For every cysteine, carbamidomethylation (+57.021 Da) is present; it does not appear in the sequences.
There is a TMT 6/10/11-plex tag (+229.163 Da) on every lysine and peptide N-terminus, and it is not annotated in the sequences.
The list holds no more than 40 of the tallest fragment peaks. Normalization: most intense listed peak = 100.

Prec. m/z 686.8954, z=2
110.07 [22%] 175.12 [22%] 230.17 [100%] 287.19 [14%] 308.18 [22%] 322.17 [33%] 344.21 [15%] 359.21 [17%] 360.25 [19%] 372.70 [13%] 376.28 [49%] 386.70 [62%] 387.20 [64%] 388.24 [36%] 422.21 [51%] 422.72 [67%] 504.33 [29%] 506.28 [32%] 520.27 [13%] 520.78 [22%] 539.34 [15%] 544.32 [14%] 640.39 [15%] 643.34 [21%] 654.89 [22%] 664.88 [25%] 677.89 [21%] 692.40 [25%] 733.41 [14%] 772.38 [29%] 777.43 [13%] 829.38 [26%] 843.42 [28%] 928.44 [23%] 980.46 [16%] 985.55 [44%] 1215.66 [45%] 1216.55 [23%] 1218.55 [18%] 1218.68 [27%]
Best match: GTPTFTYK, probability 0.99
Modified residues: only the fixed ones
Monoisotopic mass: 1371.7804 Da
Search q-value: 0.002
Source protein: Syntaxin binding protein 2 (STXBP2, A0ABI8ABW8)
Position in protein: 104-111
Taxon: Felis catus
Measured neutral mass: 1371.776 Da
What each peak is: 230.17 (intact tag); 287.19 (b1); 360.25 (a2); 376.28 (y1); 388.24 (b2); 539.34 (y2); 640.39 (y3); 677.89 (p-18(2+)); 733.41 (b5); 985.55 (y6)
Looks chimeric with: EFHEAITCM(ox)GMQK (3+, m/z 686.01): 504.33 (y2); 506.28 (b2); 643.34 (b3); 692.40 (y4); 772.38 (b4); 843.42 (b5)

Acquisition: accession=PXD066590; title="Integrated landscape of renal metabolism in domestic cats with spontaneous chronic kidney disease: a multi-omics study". Sampled organism(s): Felis catus. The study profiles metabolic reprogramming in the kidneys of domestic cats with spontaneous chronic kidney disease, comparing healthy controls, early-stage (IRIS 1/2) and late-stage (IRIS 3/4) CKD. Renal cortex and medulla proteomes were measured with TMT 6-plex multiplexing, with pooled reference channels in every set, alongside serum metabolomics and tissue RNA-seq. Experimental condition: material: kidney medulla. The enzyme used for digestion was trypsin. Acquisition instrument: Orbitrap Fusion Lumos.